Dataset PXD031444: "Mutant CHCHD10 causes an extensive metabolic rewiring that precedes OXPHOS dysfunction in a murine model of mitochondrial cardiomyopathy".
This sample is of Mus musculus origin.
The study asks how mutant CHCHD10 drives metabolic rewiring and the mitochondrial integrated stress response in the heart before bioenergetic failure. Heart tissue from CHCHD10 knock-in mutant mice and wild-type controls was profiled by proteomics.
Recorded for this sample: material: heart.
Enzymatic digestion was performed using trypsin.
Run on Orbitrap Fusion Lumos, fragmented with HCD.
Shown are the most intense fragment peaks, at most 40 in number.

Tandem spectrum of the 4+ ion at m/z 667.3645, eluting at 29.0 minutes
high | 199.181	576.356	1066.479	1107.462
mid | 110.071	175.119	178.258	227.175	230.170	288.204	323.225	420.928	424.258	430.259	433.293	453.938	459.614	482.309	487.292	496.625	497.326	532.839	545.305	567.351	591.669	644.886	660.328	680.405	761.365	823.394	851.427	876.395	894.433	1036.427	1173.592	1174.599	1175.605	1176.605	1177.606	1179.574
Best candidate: [+304.2071]-QK[+304.2071]QASHAQLGDAYDQEIR (fairly high)
Theoretical neutral mass: 2665.4069 Da; Error: +8.2 ppm; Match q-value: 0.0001; From protein: Neurofilament medium polypeptide (Nefm, P08553); Order not fixed by the main ion series: Q1-K2, G10-D11, Q15-E16
Marked peaks: 110.071 -> Imm-H, 175.119 -> y1, 288.204 -> y2, 430.259 -> b6^3, 433.293 -> b2^2, 453.938 -> b7^3, 496.625 -> b8^3, 497.326 -> b3^2, 532.839 -> b4^2, 545.305 -> y4, 567.351 -> b5-H2O^2, 576.356 -> b5^2, 591.669 -> b11^3, 644.886 -> b6^2, 660.328 -> y5, 680.405 -> b7^2, 823.394 -> y6, 894.433 -> y7, 1066.479 -> y9, 1179.574 -> y10